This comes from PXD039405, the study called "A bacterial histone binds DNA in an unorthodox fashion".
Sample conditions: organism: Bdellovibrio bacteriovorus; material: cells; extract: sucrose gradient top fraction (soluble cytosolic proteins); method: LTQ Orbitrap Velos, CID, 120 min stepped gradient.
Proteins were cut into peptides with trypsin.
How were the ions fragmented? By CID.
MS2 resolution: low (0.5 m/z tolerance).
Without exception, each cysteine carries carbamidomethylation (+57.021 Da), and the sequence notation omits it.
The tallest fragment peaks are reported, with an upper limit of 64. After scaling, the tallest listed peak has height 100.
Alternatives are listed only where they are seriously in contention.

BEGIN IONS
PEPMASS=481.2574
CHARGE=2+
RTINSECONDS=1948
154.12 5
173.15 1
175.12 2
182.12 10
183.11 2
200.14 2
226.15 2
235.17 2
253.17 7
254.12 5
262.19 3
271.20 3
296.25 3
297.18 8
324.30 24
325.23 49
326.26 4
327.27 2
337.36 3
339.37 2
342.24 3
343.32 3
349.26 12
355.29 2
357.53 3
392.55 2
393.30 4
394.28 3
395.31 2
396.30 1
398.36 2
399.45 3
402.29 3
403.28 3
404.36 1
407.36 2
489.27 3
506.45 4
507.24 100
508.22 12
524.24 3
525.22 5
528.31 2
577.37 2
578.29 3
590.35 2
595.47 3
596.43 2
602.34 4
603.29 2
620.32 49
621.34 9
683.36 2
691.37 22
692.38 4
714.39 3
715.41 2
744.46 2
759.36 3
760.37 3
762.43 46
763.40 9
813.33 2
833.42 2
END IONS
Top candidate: QAAALSASSR, 0.99
Elemental formula: C38H68N14O15
Precursor error: +1.4 ppm
Intensity explained: 78%
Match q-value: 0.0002
Measured neutral mass: 960.500 Da
Fragment assignments: 175.12 -> y1, 182.12 -> b2-H2O, 200.14 -> b2, 253.17 -> b3-H2O, 262.19 -> y2, 271.20 -> b3, 324.30 -> b4-H2O, 325.23 -> b4-NH3, 342.24 -> b4, 349.26 -> y3, 402.29 -> y4-H2O, 489.27 -> y5-H2O, 507.24 -> y5, 508.22 -> y5 M+1, 524.24 -> b6-H2O, 525.22 -> b6-NH3, 602.34 -> y6-H2O, 620.32 -> y6, 621.34 -> y6 M+1, 691.37 -> y7, 692.38 -> y7 M+1, 762.43 -> y8, 763.40 -> y8 M+1, 833.42 -> y9